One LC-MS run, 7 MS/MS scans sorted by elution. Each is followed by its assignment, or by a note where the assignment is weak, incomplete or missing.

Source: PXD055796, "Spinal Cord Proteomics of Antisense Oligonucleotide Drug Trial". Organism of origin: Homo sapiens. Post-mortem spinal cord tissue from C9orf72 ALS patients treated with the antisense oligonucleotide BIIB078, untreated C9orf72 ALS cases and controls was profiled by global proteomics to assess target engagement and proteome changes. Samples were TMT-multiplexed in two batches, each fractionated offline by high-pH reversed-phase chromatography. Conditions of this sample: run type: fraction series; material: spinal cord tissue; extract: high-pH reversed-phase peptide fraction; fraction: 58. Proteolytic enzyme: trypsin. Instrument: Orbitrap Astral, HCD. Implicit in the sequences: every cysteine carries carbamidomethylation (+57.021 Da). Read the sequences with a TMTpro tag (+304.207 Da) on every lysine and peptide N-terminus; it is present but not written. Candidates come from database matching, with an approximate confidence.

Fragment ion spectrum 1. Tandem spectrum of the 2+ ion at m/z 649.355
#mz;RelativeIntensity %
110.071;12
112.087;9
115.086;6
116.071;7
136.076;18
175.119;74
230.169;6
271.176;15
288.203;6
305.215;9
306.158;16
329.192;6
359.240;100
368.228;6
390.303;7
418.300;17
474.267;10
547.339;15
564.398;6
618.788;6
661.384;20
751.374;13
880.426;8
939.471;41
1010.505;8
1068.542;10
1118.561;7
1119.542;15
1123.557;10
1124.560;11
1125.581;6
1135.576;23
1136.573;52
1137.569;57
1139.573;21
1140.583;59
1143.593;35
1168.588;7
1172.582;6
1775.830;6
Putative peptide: LENYDAIR
P(correct): 0.99
Runners-up: none
What each peak is: 359.24 y3; 175.12 y1; 939.47 b5; 661.38 b3; 136.08 Imm-Y; 418.30 b1; 547.34 b2; 271.18 y2-17; 751.37 y6; 474.27 y4; 305.22 intact tag; 112.09 Imm-R-17; 1010.51 b6; 880.43 y7; 390.30 a1; 288.20 y2

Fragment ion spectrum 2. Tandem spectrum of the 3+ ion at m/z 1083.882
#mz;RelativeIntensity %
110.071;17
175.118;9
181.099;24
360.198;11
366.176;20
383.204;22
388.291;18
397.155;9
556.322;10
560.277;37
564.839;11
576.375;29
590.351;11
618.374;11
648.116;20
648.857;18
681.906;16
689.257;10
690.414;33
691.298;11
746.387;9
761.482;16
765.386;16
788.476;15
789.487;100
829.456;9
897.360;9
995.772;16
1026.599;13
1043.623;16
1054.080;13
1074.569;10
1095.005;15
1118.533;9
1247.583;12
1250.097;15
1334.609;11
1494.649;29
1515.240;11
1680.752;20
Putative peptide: TAVNVPRQ[+0.9840]PTVTSVCSETSQELAEGQR
P(correct): 0.45
Runners-up: TAVNVPRQPTVTSVCSETSQELAEGQR isolated at M+1, 0.45
What each peak is under the best match: 789.49 b5; 560.28 y5; 690.41 b4; 1494.65 y13; 576.38 b3; 383.20 int. PRQ[+0.9840]; 1680.75 y15; 761.48 a5; 1247.58 y11; 360.20 y3; 1334.61 y12; 175.12 y1; 1118.53 y10

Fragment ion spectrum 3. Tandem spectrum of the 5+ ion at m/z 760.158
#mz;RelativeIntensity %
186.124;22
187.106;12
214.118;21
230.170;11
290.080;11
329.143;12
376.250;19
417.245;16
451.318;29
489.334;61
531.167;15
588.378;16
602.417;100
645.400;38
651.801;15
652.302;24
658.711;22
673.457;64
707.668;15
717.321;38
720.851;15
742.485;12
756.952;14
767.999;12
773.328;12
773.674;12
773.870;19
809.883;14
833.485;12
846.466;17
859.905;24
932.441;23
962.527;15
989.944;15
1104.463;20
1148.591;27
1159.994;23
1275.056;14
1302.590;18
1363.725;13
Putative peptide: ALLACEADVNVQDDDGSTALMCACEHGHK isolated at M+1
P(correct): 0.99
Runners-up: none
What each peak is: 602.42 b3; 673.46 b4; 489.33 b2; 645.40 y3; 717.32 y9^2; 451.32 y1; 1148.59 b8; 652.30 y8^2 M+1; 859.91 y12^2; 1159.99 y18-17^2; 186.12 int. VN-28; 214.12 int. VN; 1104.46 y17^2; 773.87 y10^2; 376.25 b1; 1302.59 y8; 588.38 y2; 651.80 y8^2; 962.53 b6; 1275.06 y20^2; 329.14 int. DVN; 833.49 b5; 290.08 int. CE

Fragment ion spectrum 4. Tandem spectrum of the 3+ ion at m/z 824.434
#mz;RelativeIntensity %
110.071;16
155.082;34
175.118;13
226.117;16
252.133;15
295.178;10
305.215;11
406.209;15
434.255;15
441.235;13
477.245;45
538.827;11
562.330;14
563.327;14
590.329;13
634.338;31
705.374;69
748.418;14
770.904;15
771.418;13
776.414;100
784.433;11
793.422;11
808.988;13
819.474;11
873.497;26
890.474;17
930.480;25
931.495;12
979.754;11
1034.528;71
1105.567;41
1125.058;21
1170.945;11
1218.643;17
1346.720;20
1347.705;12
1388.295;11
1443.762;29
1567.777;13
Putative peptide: EAEAAPGPPGALAGSPTELQFR isolated at M+1
P(correct): 0.99
Runners-up: none
What each peak is: 776.41 b5; 1034.53 y9; 705.37 b4; 477.25 int. PGPPGA; 1105.57 y10; 155.08 int. PG; 634.34 b3; 1443.76 y14; 930.48 b7; 1346.72 y13; 1218.64 y11; 890.47 y7; 226.12 int. APG; 770.90 y15^2; 252.13 int. PGP; 406.21 int. PGPPG; 434.26 b1; 563.33 y4; 748.42 a5; 441.24 int. PTEL; 175.12 y1; 1347.71 b12-18; 793.42 y6; 305.22 intact tag

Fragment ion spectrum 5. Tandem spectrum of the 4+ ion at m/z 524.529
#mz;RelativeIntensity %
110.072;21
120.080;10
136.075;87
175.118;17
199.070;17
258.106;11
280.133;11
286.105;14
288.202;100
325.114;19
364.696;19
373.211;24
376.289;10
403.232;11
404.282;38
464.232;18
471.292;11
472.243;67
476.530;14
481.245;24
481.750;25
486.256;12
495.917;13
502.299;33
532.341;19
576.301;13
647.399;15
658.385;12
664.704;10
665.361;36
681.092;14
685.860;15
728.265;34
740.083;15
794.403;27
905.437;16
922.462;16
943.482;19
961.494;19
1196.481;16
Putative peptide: VQS[-18.0106]GSESVIQEYVDLR
P(correct): 0.50
Runners-up: VQSGS[-18.0106]ESVIQEYVDLR, 0.30; VQSGSES[-18.0106]VIQEYVDLR, 0.05
What each peak is under the best match: 288.20 y2; 136.08 Imm-Y; 404.28 b1; 665.36 y5; 502.30 y4; 794.40 y6; 532.34 b2; 943.48 b7-18; 961.49 b7; 175.12 y1; 922.46 y7; 905.44 y7-17; 658.39 b4; 403.23 y3; 258.11 int. QE; 376.29 a1

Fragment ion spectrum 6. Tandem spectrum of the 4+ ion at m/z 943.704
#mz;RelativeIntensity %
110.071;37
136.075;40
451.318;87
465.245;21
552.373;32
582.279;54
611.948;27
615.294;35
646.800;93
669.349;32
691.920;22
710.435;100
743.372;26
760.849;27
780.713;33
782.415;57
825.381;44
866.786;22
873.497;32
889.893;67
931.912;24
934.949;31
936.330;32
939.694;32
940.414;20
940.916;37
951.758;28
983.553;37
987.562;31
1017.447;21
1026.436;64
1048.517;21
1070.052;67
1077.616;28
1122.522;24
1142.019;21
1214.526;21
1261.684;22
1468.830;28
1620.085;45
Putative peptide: CGFIHEDELDEETGDITQNYINYGTTK isolated at M+1
P(correct): 0.98
Runners-up: none
What each peak is: 710.44 y4; 646.80 b8^2; 451.32 y1; 889.89 b12^2; 1026.44 b15^2; 782.42 b4; 582.28 b7^2; 825.38 b11^2; 136.08 Imm-Y; 110.07 Imm-H; 940.92 b13^2 M+1; 873.50 y5; 552.37 y2; 987.56 y6; 760.85 b10^2; 1048.52 b6; 1017.45 b15-18^2; 465.25 b1; 940.41 b13^2

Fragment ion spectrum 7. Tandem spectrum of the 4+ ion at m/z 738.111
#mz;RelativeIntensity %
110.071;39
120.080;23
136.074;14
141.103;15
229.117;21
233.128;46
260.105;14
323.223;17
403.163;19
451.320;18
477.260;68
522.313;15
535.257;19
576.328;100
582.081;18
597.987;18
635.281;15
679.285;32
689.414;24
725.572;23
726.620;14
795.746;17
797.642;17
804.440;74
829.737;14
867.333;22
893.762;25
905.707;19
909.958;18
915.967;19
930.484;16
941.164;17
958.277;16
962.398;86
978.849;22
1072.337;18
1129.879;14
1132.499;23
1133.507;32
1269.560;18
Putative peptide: GDVIDPYVCIEIHGIPADCSEQR isolated at M+2
P(correct): 0.90
Runners-up: none
What each peak is: 576.33 b3; 962.40 y8; 804.44 b5; 477.26 b2; 110.07 Imm-H; 679.29 y5; 1133.51 y10 M+1; 689.41 b4; 1132.50 y10; 229.12 int. ID; 403.16 int. CIE; 1269.56 y11; 635.28 y11^2; 136.07 Imm-Y; 260.11 int. VC